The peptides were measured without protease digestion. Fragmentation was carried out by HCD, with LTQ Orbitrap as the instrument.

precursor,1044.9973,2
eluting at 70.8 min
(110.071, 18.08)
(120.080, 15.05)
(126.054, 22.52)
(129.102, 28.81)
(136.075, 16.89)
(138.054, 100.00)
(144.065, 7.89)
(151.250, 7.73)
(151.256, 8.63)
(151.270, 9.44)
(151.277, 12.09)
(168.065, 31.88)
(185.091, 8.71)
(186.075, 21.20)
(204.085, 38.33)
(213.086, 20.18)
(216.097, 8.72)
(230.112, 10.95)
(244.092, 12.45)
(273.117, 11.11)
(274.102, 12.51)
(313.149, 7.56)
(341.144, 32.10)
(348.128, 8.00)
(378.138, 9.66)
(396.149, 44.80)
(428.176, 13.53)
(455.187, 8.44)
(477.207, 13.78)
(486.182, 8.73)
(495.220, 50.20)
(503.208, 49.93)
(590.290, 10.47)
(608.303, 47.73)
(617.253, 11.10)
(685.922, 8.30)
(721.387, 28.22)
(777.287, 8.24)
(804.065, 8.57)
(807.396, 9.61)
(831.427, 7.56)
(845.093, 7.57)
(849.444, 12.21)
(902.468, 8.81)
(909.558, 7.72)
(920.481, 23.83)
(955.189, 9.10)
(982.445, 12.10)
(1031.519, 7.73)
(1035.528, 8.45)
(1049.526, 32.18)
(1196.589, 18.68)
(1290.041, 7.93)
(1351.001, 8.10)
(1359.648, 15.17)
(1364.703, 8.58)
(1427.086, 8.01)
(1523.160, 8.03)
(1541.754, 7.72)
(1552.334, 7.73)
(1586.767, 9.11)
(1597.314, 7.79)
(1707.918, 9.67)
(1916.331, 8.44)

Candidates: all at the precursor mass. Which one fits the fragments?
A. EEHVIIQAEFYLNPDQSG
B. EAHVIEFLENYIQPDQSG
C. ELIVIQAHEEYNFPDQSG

EEHVIIQAEFYLNPDQSG, choice A. Ion types: b and y; matched: 12 for A, 2 for B and 2 for C.

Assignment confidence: 99%
Identified fragments:
495.220	b4
503.208	y5
608.303	b5
396.149	b3
1049.526	b9
341.144	internal-PDQ
721.387	b6
920.481	b8
213.086	internal-PD
1196.589	b10
110.071	immonium H
136.075	immonium Y
1359.648	b11
120.080	immonium F
477.207	b4-H2O
428.176	internal-PDQS
274.102	y3-NH3
244.092	internal-DQ
849.444	b7
273.117	y3-H2O
617.253	y6
590.290	b5-H2O
378.138	b3-H2O
1586.767	b13
902.468	b8-H2O
486.182	y5-NH3
216.097	internal-QS
185.091	internal-PD-CO
455.187	internal-NPDQ
1031.519	b9-H2O
831.427	b7-H2O